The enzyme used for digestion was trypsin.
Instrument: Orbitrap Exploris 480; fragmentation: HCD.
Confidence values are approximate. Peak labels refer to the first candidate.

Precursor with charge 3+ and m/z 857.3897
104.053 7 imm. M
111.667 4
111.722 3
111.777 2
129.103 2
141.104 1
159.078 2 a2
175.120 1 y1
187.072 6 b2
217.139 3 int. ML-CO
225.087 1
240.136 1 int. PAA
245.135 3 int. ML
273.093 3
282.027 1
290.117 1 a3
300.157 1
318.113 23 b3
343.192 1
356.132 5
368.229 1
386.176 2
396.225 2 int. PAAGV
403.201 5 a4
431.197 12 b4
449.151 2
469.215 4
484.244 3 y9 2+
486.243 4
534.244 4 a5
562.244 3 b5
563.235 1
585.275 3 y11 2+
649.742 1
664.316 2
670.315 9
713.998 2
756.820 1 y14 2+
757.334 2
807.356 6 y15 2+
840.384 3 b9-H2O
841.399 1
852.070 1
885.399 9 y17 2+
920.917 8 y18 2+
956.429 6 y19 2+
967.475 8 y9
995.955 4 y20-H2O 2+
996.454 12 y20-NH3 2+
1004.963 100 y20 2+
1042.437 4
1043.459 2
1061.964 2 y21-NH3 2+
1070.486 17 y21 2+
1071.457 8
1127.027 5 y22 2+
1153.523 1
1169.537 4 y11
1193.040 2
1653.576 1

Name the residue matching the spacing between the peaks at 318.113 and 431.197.
Here the gap is 113.084, a match for leucine or isoleucine (L/I) with its residue mass of 113.084.

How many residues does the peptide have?
It has 25 residues.

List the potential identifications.
GEMLMPAAGVTNNDSDGNSSRYAGR
Confidence: high

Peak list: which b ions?
b2, b3, b4 and b5.

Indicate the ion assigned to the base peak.
Peak at m/z 1004.963, assigned y20 2+: the last 20 residues (PAAGVTNNDSDGNSSRYAGR), charge 2+.

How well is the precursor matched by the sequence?
m/z (calc) = 857.3835; error = +7.3 ppm.